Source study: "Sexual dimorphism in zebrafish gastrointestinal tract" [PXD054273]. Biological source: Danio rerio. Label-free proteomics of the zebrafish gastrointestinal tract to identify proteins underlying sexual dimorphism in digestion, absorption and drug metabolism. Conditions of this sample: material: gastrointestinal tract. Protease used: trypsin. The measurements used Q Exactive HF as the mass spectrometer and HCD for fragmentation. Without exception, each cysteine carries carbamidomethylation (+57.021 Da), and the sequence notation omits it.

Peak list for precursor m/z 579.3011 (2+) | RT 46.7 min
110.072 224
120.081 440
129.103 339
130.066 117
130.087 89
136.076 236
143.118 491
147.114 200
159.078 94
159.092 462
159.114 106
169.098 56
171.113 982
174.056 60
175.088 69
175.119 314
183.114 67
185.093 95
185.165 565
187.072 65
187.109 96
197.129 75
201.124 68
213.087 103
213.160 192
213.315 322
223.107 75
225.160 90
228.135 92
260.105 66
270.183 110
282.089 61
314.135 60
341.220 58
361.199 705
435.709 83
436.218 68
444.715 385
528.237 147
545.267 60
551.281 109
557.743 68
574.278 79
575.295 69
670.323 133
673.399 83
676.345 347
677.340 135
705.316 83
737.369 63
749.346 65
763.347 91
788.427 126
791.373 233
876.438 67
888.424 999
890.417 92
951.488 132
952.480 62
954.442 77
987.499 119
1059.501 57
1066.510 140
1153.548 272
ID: AVVPDTVDWR (confidence 0.99)
Formula: C52H80N14O16 | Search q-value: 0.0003 | Protein: Cathepsin L.1 isoform X1 (ctsl.1, A0A8M2B577) | Organism: Danio rerio | Precursor neutral mass: 1156.588 Da | Order taken from the database: A1-V2, V7-D8
Explained peaks:
110.072 224 ?
120.081 440 ?
129.103 339 ?
130.066 117 ?
130.087 89 ?
136.076 236 ?
143.118 491 a2
147.114 200 ?
159.078 94 ?
159.092 462 immonium W
159.114 106 ?
169.098 56 ?
171.113 982 b2
174.056 60 ?
175.088 69 ?
175.119 314 y1
183.114 67 int(TV-H2O)
185.093 95 int(PD-CO)
185.165 565 ?
187.072 65 ?
187.109 96 ?
197.129 75 int(VP)
201.124 68 int(TV)
213.087 103 int(PD)
213.160 192 ?
213.315 322 ?
223.107 75 ?
225.160 90 ?
228.135 92 ?
260.105 66 ?
270.183 110 b3
282.089 61 ?
314.135 60 int(PDT)
341.220 58 ?
361.199 705 y2
435.709 83 y7-H2O(2+)
436.218 68 ?
444.715 385 y7(2+)
528.237 147 ?
545.267 60 ?
551.281 109 ?
557.743 68 ?
574.278 79 ?
575.295 69 y4
670.323 133 ?
673.399 83 ?
676.345 347 y5
677.340 135 ?
705.316 83 ?
737.369 63 ?
749.346 65 ?
763.347 91 ?
788.427 126 ?
791.373 233 y6
876.438 67 ?
888.424 999 y7
890.417 92 ?
951.488 132 ?
952.480 62 ?
954.442 77 ?
987.499 119 y8
1059.501 57 ?
1066.510 140 ?
1153.548 272 ?